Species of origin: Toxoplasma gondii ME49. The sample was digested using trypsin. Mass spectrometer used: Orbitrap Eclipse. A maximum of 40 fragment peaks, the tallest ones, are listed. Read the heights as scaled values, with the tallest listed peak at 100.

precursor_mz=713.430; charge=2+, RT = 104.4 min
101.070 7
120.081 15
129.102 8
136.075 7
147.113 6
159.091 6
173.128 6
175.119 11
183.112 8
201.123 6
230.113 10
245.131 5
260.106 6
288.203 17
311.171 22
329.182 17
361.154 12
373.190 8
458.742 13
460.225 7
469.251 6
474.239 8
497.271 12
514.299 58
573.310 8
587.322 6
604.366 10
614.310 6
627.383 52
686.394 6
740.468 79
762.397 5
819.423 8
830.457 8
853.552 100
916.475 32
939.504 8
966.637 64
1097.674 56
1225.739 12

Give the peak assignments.
175.119 [y1 +R], 288.203 [y2 +L], 514.299 [y4 +PE], 627.383 [y5 +L], 740.468 [y6 +L], 853.552 [y7 +L], 966.637 [y8 +L], 1097.674 [y9 +M], 1225.739 [y10 +Q], 201.123 [b2 +VT], 329.182 [b3 +Q], 460.225 [b4 +M], 573.310 [b5 +L], 686.394 [b6 +L], 497.271 [y4-NH3], 604.366 [y10-H2O(2+)], 183.112 [b2-H2O], 311.171 [b3-H2O], 173.128 [a2], 230.113 [internal-TQ], 245.131 [internal-ML], 260.106 [internal-QM], 361.154 [internal-TQM], 373.190 [internal-QML], 474.239 [internal-TQML], 101.070 [immonium Q]

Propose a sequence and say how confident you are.
1. VTQMLLLLPELR [99%]